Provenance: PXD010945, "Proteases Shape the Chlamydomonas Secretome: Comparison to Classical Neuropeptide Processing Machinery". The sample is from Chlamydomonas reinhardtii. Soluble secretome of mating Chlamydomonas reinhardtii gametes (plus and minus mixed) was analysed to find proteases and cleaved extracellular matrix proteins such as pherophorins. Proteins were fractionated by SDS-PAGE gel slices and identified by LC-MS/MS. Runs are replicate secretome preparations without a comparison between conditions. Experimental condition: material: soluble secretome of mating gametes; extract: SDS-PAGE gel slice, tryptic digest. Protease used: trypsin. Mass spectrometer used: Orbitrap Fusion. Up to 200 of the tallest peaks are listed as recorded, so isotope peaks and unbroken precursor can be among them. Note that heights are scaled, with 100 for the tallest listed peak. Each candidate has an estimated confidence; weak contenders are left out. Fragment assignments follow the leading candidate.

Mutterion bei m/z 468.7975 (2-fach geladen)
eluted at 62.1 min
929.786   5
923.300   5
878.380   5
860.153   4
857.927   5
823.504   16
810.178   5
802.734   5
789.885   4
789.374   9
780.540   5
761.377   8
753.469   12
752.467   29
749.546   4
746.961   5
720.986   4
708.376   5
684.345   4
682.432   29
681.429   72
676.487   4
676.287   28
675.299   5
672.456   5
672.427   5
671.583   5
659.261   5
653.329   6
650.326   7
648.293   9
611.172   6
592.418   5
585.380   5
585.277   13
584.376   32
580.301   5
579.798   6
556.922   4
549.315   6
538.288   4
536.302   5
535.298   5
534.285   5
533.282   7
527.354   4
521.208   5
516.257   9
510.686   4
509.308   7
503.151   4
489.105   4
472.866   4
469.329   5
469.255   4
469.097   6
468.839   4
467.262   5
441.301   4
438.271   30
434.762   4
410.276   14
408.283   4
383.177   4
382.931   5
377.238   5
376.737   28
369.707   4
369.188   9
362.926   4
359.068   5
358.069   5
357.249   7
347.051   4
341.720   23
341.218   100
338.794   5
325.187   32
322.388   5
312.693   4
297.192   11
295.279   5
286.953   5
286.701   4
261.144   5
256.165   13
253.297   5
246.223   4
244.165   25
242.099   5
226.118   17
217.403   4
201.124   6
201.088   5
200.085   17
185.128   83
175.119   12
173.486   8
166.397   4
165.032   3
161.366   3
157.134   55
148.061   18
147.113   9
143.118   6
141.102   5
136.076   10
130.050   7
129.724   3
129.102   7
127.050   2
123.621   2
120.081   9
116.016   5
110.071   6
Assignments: 129.102 [y1-H2O] | 147.113 [y1] | 157.134 [a2] | 185.128 [b2] | 226.118 [int(APG)] | 244.165 [y2] | 256.165 [b3] | 325.187 [int(PGAV)] | 341.218 [y7^2] | 341.720 [y7^2 M+1] | 357.249 [y3] | 376.737 [y8^2] | 377.238 [y8^2 M+1] | 438.271 [int(PGAVL)] | 527.354 [y5] | 584.376 [y6] | 585.380 [y6 M+1] | 681.429 [y7] | 682.432 [y7 M+1] | 752.467 [y8] | 753.469 [y8 M+1] | 823.504 [y9]
Top hit: LAAPGAVLPK [0.99]
Chemical formula: C44H77N11O11
Cleavages seen: 8 of 9
Source protein: Uncharacterized protein (CHLRE_06g290350v5, A0A2K3DQ98)
Location: 5-14
Protein's organism: Chlamydomonas reinhardtii
Observed mass: 935.580 Da
Order not fixed by the main ion series: A6-V7